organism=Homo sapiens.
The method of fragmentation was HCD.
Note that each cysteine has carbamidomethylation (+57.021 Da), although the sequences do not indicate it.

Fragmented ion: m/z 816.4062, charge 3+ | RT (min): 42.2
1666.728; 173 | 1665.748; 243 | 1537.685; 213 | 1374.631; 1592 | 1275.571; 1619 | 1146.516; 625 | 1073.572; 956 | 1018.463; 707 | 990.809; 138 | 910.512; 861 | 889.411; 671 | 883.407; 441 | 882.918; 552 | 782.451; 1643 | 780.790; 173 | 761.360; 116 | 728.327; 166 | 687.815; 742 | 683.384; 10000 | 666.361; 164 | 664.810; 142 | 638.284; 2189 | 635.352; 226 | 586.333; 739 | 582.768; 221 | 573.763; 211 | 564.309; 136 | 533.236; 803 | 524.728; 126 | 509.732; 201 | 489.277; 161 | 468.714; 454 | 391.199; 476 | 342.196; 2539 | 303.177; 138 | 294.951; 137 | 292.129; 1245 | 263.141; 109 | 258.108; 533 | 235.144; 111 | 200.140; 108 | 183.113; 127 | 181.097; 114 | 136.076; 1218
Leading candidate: [Gln->pyro-Glu]-QVPTGHGTQEQEVYQVPPSVQR
Estimated probability: 99%
Calculated monoisotopic mass: 2446.1877 Da
Mass error: +3.7 ppm
Intensity explained: 90%
Backbone bonds with an ion: 12 of 21
Protein: Enhancer of filamentation 1 (NEDD9, Q14511)
Observed mass: 2446.197 Da
Stretches of unproven order: Q1-T8, S19-V20, Q21-R22
Peak identities:
683.384 y_6
342.196 y_6^2+
638.284 b_12^2+
782.451 y_7
1275.571 b_12
1374.631 b_13
292.129 internal-YQ
136.076 imm Y
1073.572 y_9
910.512 y_8
687.815 b_13^2+
586.333 y_5
1018.463 b_10
889.411 b_9
1146.516 b_11
882.918 b_16^2+
258.108 internal-QE
391.199 b_4-H2O
1665.748 b_15
1537.685 b_14
573.763 b_11^2+
509.732 b_10^2+
666.361 y_6-NH3
489.277 y_4
303.177 y_2
183.113 a_2
761.360 b_8
235.144 internal-VY-CO
263.141 internal-VY